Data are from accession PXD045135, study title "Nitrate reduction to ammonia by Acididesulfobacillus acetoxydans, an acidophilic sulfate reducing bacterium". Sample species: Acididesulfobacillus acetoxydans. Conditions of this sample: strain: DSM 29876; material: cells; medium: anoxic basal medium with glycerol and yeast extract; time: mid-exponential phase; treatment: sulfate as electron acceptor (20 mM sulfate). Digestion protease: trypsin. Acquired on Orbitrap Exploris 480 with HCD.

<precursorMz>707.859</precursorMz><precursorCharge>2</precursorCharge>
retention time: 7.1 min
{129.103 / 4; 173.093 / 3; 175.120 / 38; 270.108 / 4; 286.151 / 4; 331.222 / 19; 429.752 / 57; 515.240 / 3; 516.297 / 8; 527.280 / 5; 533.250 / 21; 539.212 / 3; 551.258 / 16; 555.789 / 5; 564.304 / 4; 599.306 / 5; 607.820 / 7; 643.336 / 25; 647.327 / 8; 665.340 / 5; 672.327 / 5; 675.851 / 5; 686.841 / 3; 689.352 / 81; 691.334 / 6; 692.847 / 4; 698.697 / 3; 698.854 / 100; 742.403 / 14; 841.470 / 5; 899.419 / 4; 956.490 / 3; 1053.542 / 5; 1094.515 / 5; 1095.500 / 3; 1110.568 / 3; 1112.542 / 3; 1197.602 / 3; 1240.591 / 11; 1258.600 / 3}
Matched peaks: 175.12: y1 +R | 516.30: y5 | 429.75: y8++ +VSR | 564.30: y11++ +GPD | 607.82: y12++ +S | 643.34: y13++ +A | 899.42: b9 | 1112.54: b12 +GGV | 1240.59: b13 +Q | 286.15: y2-NH3 | 742.40: y7-NH3 | 841.47: y8-NH3 | 956.49: y9-NH3 | 1053.54: y10-NH3 | 527.28: y10-NH3++ | 1110.57: y11-NH3 | 555.79: y11-NH3++ | 1197.60: y12-NH3 | 599.31: y12-NH3++ | 270.11: b3-H2O | 539.21: b6-H2O | 173.09: a2 | 698.85: precursor-H2O++
Best match: EASGPDVSRGGVQR
Reliability: 99%
Also possible: none
Chemical formula: C56H95N21O22
Backbone bonds with an ion: 7 of 13
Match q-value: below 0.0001
Protein match: ATP-dependent protease ATPase subunit HslU (hslU, A0A8S0XZS8)
Residues: 281-294
Organism: Acididesulfobacillus acetoxydans
Precursor neutral mass: 1413.703 Da